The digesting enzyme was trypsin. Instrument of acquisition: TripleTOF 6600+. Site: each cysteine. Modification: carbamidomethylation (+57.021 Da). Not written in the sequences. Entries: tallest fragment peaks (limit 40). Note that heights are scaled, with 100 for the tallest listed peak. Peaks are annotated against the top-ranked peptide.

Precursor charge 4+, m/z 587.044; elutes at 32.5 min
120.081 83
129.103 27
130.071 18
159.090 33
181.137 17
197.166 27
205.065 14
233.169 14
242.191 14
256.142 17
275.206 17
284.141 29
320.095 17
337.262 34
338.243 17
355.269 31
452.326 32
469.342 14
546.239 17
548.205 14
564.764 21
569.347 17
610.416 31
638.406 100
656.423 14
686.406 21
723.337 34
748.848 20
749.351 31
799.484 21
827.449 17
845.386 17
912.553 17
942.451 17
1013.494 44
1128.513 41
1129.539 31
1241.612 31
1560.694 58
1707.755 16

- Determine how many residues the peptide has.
  A total of 19 residues.

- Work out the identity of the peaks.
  [(120.081, "imm(F)"), (129.103, "y1-H2O"), (159.090, "imm(W)"), (205.065, "int GM[Oxidation]"), (275.206, "y2"), (284.141, "int PW"), (337.262, "b3-H2O"), (338.243, "b3-NH3"), (355.269, "b3"), (452.326, "b4"), (546.239, "int PWFD"), (564.764, "y9++"), (569.347, "y4"), (638.406, "b5"), (723.337, "y12++"), (845.386, "y14-H2O++"), (942.451, "y7"), (1013.494, "y8"), (1128.513, "y9"), (1241.612, "y10"), (1560.694, "y13"), (1707.755, "y14")]

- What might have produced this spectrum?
  KLLPWFDGM[Oxidation]LDADEEFFKK (99%)

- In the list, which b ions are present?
  b3, b4 and b5.